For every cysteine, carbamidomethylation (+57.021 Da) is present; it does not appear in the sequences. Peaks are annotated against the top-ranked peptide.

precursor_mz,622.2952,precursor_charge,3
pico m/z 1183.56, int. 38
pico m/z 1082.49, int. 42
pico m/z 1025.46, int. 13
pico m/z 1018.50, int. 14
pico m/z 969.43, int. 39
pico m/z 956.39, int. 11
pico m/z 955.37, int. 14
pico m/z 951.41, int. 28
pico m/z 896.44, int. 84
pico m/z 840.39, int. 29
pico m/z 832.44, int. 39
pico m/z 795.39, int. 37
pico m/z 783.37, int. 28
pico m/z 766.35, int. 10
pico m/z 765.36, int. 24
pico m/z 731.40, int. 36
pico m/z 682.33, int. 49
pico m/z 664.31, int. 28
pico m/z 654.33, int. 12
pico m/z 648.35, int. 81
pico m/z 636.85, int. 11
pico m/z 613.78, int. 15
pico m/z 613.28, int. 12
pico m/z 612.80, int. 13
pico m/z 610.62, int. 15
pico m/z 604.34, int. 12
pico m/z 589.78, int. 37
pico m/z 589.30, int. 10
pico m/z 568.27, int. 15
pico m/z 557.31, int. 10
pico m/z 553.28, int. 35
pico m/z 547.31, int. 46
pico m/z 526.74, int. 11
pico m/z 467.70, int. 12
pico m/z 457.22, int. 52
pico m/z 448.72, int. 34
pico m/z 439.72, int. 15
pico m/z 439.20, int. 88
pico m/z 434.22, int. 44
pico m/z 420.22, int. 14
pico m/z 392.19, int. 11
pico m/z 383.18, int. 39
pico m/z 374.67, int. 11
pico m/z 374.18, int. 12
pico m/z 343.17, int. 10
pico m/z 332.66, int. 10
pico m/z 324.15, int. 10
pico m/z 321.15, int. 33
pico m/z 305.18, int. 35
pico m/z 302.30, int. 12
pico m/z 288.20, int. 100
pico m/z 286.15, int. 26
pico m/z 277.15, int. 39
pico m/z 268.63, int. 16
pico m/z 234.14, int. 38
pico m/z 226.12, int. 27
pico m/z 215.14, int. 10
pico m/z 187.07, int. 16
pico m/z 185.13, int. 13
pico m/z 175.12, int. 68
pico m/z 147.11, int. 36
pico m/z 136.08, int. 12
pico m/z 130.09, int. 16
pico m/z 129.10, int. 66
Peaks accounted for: 129.10 y1-18, 130.09 y1-17, 147.11 y1, 187.07 b2, 215.14 internal TI, 226.12 internal PQ, 234.14 y2, 268.63 b5-18^2, 305.18 y3, 332.66 b6-18^2, 343.17 b3, 383.18 b7-18^2, 392.19 b7^2, 434.22 y4, 439.20 b4-18, 439.72 y8-18^2, 448.72 y8^2, 457.22 b4, 526.74 b10-18^2, 547.31 y5, 648.35 y6, 731.40 y7-64, 765.36 b7-18, 766.35 b7-17, 783.37 b7, 795.39 y7, 832.44 y8-64, 840.39 b8, 896.44 y8, 969.43 b9, 1018.50 y10-64, 1082.49 y10, 1183.56 y11
Assignment: EGRNPQTGETM[+15.9949]TIEASK
Probability: 0.99
Mods: oxidation on M11 | Molecular formula: C74H125N23O31S | Precursor mass error: +0.3 ppm | Bond coverage: 14 of 16 | Observed mass: 1863.864 Da | Order taken from the database: E1-G2, P5-Q6

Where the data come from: Proteins were proteolysed with trypsin.